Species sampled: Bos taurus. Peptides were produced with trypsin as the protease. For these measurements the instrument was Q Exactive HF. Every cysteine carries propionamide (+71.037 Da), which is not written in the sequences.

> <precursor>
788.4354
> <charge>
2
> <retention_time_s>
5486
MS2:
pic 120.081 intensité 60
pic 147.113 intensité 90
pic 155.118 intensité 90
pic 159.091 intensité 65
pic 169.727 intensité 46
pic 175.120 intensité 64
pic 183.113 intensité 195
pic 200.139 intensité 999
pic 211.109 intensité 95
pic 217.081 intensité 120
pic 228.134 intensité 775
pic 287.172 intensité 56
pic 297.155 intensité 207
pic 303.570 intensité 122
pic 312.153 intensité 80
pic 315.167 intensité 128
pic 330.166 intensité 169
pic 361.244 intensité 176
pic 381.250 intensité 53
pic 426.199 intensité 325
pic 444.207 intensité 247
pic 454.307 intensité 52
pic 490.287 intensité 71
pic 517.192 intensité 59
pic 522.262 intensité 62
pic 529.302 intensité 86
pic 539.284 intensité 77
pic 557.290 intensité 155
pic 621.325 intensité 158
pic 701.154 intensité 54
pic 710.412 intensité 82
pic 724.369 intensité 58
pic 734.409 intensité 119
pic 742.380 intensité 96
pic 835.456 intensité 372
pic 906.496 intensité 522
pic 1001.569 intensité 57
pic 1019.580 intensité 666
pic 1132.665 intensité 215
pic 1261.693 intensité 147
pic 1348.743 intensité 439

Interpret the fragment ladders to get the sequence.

The precursor ion at m/z 788.4354 carries charge 2+, so its neutral mass is 1574.856 Da.

y series | from C-terminus | start H2O + H+ (19.018):
y1 147.113: +128.095 = K
y3 361.244: +214.131 = tentatively L/I + T, order unknown
y4 490.287: +129.043 = E
y5 621.325: +131.038 = M
y6 734.409: +113.084 = L/I
y7 835.456: +101.047 = T
y8 906.496: +71.040 = A
y9 1019.580: +113.084 = L/I
y10 1132.665: +113.085 = L/I
y11 1261.693: +129.028 = E
y12 1348.743: +87.050 = S
MH+ exceeds the last y ion by 227.12, corresponding to tentatively A + R, or L/I + N, or Q + V, order unknown

With a proton (1.007) as the starting point, the b ladder from the N-terminus reads:
b2 228.134: +227.127 = tentatively A + R, or L/I + N, or Q + V, order unknown
b3 315.167: +87.033 = S
b4 444.207: +129.040 = E
b5 557.290: +113.083 = L/I

These singly charged ions give only part of the sequence: <227.127>SELLATLME<214.131>K. L = Leu or Ile.

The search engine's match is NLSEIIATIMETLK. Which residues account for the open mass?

- NL: calculated 227.127, observed 227.127
- TL: calculated 214.132, observed 214.131
Peptide mass: 1574.859 Da (calculated).

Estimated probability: 0.99
Peak annotations: 200.139 = a2, 228.134 = b2, 1019.580 = y9, 906.496 = y8, 1348.743 = y12, 835.456 = y7, 426.199 = b4-H2O, 444.207 = b4, 1132.665 = y10, 297.155 = b3-H2O, 361.244 = y3, 330.166 = internal-LSE, 621.325 = y5, 557.290 = b5, 1261.693 = y11, 315.167 = b3, 217.081 = internal-SE, 734.409 = y6, 211.109 = b2-NH3, 147.113 = y1, 312.153 = internal-LSE-H2O, 539.284 = b5-H2O, 490.287 = y4, 1001.569 = y9-H2O, 287.172 = a3